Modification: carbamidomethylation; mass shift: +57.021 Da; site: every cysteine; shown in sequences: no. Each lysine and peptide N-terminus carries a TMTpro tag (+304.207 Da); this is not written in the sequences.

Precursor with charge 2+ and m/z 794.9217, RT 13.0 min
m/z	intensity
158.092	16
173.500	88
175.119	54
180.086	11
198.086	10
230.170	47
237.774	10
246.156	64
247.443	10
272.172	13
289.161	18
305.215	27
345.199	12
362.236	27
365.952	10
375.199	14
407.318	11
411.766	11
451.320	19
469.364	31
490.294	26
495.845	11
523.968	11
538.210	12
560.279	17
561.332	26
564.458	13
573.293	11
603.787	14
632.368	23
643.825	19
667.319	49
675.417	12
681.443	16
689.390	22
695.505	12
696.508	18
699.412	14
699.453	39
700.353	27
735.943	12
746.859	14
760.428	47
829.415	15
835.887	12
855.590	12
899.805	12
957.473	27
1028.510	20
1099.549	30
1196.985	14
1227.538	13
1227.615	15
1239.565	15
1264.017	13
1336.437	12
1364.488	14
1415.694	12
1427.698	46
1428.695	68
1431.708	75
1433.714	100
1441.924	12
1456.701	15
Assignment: GQAAGAPTAGQEAR, probability 0.99
PTMs: only the fixed ones; Formula: C59[13C]7H110N20[15N]2O23; Calculated mass: 1587.8290 Da; Error: -0.1 ppm; Cleavages seen: 10 of 13; Protein's organism: Rattus norvegicus; Residues whose order the peaks leave open: P7-A9, G10-Q11
Fragment assignments: 158.092 [y1-NH3], 175.119 [y1], 246.156 [y2], 305.215 [cleaved tag], 362.236 [b1], 375.199 [y3], 490.294 [b2], 560.279 [y5], 561.332 [b3], 632.368 [b4], 689.390 [b5], 760.428 [b6], 829.415 [y8], 957.473 [y10], 1028.510 [y11], 1099.549 [y12], 1227.615 [y13]

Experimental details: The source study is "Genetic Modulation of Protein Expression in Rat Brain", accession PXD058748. The sample was prepared from Rattus norvegicus. Proteolysis: trypsin. These are HCD spectra acquired on Orbitrap Fusion.